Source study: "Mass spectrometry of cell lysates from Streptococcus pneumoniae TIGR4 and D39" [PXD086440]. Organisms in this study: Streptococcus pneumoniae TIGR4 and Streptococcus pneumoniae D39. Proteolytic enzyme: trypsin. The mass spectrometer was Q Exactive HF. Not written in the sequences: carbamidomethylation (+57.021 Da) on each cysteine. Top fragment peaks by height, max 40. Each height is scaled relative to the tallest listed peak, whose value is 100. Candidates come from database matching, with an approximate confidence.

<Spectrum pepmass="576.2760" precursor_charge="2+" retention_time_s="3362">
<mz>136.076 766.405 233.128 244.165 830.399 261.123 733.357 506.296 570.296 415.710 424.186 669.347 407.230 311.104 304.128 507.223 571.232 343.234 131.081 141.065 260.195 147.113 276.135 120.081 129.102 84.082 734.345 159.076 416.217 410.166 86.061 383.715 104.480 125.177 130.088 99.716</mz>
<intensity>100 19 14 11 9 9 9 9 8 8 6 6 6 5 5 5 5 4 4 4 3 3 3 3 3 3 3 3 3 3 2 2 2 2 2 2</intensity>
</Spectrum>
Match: GTYPYYM(ox)LK (0.99)
Mods: oxidation on M7
Chemical formula: C55H78N10O15S
Monoisotopic mass: 1150.5369 Da
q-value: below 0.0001
Protein match: Glutamine--fructose-6-phosphate aminotransferase [isomerizing] (glmS, Q97SQ9)
Species: Streptococcus pneumoniae
Interpreted peaks: 84.08 K-NH3 immonium | 129.10 y1-H2O | 130.09 y1-NH3 | 131.08 a2 | 136.08 Y immonium | 141.07 b2-H2O | 147.11 y1 | 159.08 b2 | 233.13 internal YP-CO | 260.20 y2 | 261.12 internal YP | 304.13 b3-H2O | 311.10 internal YM(ox) | 343.23 y3-CH4SO | 407.23 y3 | 415.71 y6^2+ | 424.19 internal YPY | 506.30 y4-CH4SO | 570.30 y4 | 733.36 y5 | 830.40 y6